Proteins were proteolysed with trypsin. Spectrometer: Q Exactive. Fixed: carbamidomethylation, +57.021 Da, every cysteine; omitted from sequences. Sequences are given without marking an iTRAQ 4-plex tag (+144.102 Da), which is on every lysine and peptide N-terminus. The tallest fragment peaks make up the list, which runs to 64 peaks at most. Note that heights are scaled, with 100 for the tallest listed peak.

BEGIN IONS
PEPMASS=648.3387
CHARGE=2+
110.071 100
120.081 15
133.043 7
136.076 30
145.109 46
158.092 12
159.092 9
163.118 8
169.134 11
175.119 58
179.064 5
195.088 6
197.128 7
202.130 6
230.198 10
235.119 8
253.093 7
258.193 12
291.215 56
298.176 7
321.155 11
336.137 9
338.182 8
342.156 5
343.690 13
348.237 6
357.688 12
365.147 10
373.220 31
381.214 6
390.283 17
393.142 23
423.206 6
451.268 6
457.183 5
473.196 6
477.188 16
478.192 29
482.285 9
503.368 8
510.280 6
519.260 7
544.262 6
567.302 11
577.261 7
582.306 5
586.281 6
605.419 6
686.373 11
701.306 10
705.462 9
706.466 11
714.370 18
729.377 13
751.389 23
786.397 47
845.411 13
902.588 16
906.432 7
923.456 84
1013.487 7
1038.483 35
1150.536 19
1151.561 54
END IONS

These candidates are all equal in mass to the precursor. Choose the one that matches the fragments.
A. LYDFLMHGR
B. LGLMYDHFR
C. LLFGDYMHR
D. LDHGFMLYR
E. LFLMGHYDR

Option D.

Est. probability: 0.99
Fragment annotation:
110.071 Imm-H
120.081 Imm-F
136.076 Imm-Y
145.109 whole tag
158.092 y1-NH3
175.119 y1
195.088 int HG
230.198 a1
253.093 int DH
258.193 b1
321.155 y2-NH3
336.137 int GFM
338.182 y2
342.156 int HGF
357.688 b5 2+
373.220 b2
423.206 b6 2+
451.268 y3
457.183 int DHGF
473.196 int HGFM
482.285 a3
510.280 b3
567.302 b4
582.306 y4
686.373 a5
714.370 b5
729.377 y5
786.397 y6
845.411 b6
906.432 y7-NH3
923.456 y7
1038.483 y8